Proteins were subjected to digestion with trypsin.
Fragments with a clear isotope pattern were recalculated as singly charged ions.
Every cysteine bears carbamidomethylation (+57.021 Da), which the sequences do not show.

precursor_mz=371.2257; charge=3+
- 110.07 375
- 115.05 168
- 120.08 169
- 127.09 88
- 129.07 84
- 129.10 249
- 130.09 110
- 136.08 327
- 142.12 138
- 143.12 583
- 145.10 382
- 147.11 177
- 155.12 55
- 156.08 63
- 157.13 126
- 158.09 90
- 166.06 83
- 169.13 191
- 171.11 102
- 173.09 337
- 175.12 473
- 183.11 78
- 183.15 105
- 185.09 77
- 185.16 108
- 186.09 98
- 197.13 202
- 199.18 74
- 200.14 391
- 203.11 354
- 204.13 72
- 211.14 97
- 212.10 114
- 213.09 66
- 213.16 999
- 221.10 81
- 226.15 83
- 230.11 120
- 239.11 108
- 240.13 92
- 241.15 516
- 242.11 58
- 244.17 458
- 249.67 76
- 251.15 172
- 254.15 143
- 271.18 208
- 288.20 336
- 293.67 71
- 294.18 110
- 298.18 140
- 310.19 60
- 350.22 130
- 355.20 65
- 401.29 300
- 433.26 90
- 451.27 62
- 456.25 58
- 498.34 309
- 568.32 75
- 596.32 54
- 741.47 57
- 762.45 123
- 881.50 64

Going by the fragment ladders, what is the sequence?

Precursor m/z 371.2257 at 3+ works out to 1110.655 Da neutral mass.

With water plus a proton (19.018) as the starting point, the y ladder from the C-terminus reads:
y1 175.12: +156.10 = R
y2 288.20: +113.08 = L/I
y3 401.29: +113.09 = L/I
y4 498.34: +97.05 = P
y6 762.45: +264.11 = maybe T + Y; order not shown
From the final y ion to the full peptide (MH+): 349.21 = a gap, not read here

Reading from the N-terminal end, the b series starts at a proton (1.007):
b2 213.16: +212.15 = maybe L/I + V; order not shown
b3 350.22: +137.06 = H
b4 451.27: +101.05 = T

Given the precursor mass, the b ion at 451.27 and the y ion at 498.34 break bonds that are 163.06 apart: Y

These singly charged ions give only part of the sequence: <gap 212.15>HTYPLLR. Leu and Ile weigh the same, so both are written L.

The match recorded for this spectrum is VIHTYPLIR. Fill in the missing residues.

212.15 Da is VI, whose residues add up to 212.152.
Whole peptide: calculated 1110.655 Da, measured 1110.655.

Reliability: secure
Ions assigned:
110.07	H immonium
136.08	Y immonium
158.09	y1-NH3
175.12	y1
185.16	a2
213.16	b2
249.67	y4(2+)
271.18	y2-NH3
288.20	y2
350.22	b3
401.29	y3
433.26	b4-H2O
451.27	b4
498.34	y4
596.32	b5-H2O
762.45	y6
881.50	y7-H2O